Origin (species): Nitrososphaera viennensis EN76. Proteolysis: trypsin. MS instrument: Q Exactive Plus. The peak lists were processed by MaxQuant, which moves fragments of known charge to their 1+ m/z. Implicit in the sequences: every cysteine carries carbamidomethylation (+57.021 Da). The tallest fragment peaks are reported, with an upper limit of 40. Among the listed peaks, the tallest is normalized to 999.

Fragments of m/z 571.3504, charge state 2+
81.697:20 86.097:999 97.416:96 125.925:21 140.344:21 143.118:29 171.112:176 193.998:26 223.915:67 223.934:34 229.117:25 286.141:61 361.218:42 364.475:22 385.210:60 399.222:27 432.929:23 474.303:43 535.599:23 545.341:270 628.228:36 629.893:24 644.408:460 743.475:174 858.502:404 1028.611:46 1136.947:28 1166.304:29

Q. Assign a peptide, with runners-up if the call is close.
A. LGIDVVALVSR
Posterior probability: 0.99

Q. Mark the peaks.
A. 86.097 imm(L/I), 644.408 y6, 858.502 y8, 545.341 y5, 171.112 b2, 743.475 y7, 286.141 int. GID, 385.210 int. GIDV, 1028.611 y10, 474.303 y4, 361.218 y3, 143.118 a2, 399.222 b4, 229.117 int. ID

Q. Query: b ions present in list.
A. b2 and b4.

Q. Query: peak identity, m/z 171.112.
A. At m/z 171.112: b2, corresponding to the first 2 residues (LG), charge 1+.

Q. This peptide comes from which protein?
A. Putative cysteine synthase (cysM1, A0A060HR66), residues 129 to 139.